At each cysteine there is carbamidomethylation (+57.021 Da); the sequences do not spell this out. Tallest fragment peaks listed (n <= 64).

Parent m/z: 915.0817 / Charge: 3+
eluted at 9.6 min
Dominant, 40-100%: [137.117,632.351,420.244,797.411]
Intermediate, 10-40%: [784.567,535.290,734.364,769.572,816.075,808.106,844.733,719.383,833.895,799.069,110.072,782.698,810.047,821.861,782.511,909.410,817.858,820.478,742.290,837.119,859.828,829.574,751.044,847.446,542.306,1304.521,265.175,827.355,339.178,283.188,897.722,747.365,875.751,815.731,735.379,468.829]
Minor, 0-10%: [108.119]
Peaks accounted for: 283.188 = y2, 420.244 = y3, 734.364 = y6, 847.446 = y7, 339.178 = b3, 742.290 = b7, 137.117 = y1-H2O, 265.175 = y2-H2O, 909.410 = parent-NH3^3, 110.072 = immonium H
Proposed peptide: K(+8.01)SDGACDSPSSDK(+8.01)ENSSQIAQDHQK(+8.01), fairly high
Modified residues: a heavy SILAC label on K1, a heavy SILAC label on K13 and a heavy SILAC label on K25
Elemental formula: C88[13C]18H171N29[15N]6O47S
Error: +0.7 ppm
Protein match: Tyrosine-protein kinase BAZ1B (BAZ1B, Q9UIG0)
Residues: 151-175
Taxon: Homo sapiens
Residues whose order the peaks leave open: K1-D3, G4-D7, S8-Q18, A20-D22, Q24-K25

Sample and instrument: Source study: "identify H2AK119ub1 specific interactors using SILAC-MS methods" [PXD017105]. Material from Homo sapiens was analysed. The sample: strain: HEK293T; material: nuclear extract pull-down; extract: mononucleosome pull-down, in-gel digest; bait: H2AK119ub1 mononucleosome and unmodified H2A mononucleosome mixed. Digestion was done with trypsin. The fragmentation method was HCD, and the measurements were made on Q Exactive.